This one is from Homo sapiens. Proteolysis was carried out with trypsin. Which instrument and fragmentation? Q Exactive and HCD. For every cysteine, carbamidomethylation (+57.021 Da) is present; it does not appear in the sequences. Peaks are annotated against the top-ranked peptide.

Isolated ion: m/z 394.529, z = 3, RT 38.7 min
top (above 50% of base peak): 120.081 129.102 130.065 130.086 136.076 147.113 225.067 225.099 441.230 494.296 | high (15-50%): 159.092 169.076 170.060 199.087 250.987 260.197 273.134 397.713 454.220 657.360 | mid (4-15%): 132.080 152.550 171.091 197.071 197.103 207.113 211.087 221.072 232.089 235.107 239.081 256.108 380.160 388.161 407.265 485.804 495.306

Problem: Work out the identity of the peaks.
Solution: {"y1 +K": 147.113, "y2 +L": 260.197, "y3 +F": 407.265, "y4 +S": 494.296, "y5 +Y": 657.360, "y6++ +H": 397.713, "y7++ +S": 441.230, "b3 +NWS": 388.161, "y1-H2O": 129.102, "y1-NH3": 130.086, "a2": 273.134, "int SH-CO": 197.103, "int SF-CO": 207.113, "int SH": 225.099, "int SF": 235.107, "imm F": 120.081, "imm Y": 136.076, "imm W": 159.092}

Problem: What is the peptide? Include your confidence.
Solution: NWSHYSFLK (confidence 99%)